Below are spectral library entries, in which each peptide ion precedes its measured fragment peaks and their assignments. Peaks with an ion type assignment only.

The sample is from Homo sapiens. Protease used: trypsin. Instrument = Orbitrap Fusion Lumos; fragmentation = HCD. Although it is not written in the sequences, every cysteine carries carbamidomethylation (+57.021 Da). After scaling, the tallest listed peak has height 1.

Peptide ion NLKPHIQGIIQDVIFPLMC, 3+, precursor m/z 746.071
120.080 <0.25> <imm(F)>
179.048 <0.95> <y1>
200.139 <0.24> <a2>
228.134 <0.11> <b2>
310.088 <0.93> <y2>
342.184 <0.20> <int(PLM)>
358.213 <0.12> <int(IFP)>
501.298 <0.09> <b9++>
520.225 <0.69> <y4>
667.294 <0.22> <y5>
679.382 <0.77> <b12++>
728.917 <0.67> <b13++>
785.458 <0.40> <b14++>
858.993 <0.31> <b15++>
859.494 <0.36> <b15++ 13C>
964.054 <1.00> <b17++>
1114.667 <0.12> <b10>
1569.910 <0.08> <b14>
Reliability: 0.99

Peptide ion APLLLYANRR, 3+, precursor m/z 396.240
112.087 <0.04> <imm(R-NH3)>
136.075 <0.07> <imm(Y)>
141.102 <0.17> <a2>
158.092 <0.03> <y1-NH3>
169.097 <0.09> <b2>
175.118 <0.28> <y1>
183.149 <0.23> <int(PL-CO)>
199.180 <0.19> <int(LL-CO)>
211.143 <0.13> <int(PL)>
227.175 <0.12> <int(LL)>
324.228 <0.04> <int(PLL)>
340.185 <0.09> <y5++>
372.560 <0.15> <y9+++>
453.269 <0.86> <y7++>
499.273 <0.07> <y4-NH3>
509.811 <1.00> <y8++>
516.300 <0.04> <y4>
558.337 <0.26> <y9++>
679.363 <0.07> <y5>
775.419 <0.13> <y6-NH3>
792.447 <0.06> <y6>
888.506 <0.04> <y7-NH3>
Reliability: 0.99